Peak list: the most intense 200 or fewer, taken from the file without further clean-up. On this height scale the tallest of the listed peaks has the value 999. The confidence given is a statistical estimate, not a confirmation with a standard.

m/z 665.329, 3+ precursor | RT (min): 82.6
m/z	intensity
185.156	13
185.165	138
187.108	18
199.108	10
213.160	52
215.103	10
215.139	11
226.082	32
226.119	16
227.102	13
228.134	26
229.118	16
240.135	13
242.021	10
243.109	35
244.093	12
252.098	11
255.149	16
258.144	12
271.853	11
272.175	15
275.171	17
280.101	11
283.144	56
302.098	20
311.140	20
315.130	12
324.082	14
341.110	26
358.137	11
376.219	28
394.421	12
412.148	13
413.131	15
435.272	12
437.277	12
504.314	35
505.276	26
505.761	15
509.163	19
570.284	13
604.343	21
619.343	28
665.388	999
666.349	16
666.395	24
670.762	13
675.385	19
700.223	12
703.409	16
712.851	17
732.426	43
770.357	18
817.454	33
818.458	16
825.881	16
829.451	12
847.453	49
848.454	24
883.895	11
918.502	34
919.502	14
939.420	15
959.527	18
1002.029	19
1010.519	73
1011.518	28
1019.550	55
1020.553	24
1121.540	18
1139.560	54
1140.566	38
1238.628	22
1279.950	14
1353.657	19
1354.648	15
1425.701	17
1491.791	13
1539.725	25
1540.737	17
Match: VLNQDADVEYDLDKTQK
Confidence: 0.99
Elemental formula: C85H136N22O33
Calculated monoisotopic mass: 1992.9640 Da
Share of listed intensity explained: 34%
Backbone bonds with an ion: 13 of 16
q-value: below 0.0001
Taxon: Chlorobaculum tepidum
Order not shown by the fragments: V1-L2, N3-Q4, Q16-K17
Ion assignments:
185.165  a2+
187.108  int(DV-CO)
213.160  b2+
215.103  int(DV)
228.134  int(LN)
229.118  int(VE)
243.109  int(NQ)
244.093  int(QD)
258.144  y2-NH3+
275.171  y2+
302.098  int(DAD)
315.130  int(QDA)
358.137  int(NQD)
376.219  y3+
504.314  y4+
505.761  y8++
570.284  b5+
619.343  y5+
712.851  y12++
732.426  y6+
770.357  y13++
825.881  y14-NH3++
847.453  y7+
848.454  y7+ isotope
1010.519  y8+
1011.518  y8+ isotope
1121.540  y9-H2O+
1139.560  y9+
1140.566  y9+ isotope
1238.628  y10+
1353.657  y11+
1539.725  y13+
1540.737  y13+ isotope

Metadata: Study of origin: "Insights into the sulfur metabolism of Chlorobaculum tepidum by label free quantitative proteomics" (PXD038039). The sample is from Chlorobaculum tepidum TLS. Sample details: material: whole cell lysate; time: 40 hours post incubation. Digestion of the proteins employed trypsin. Fragmentation mode: HCD.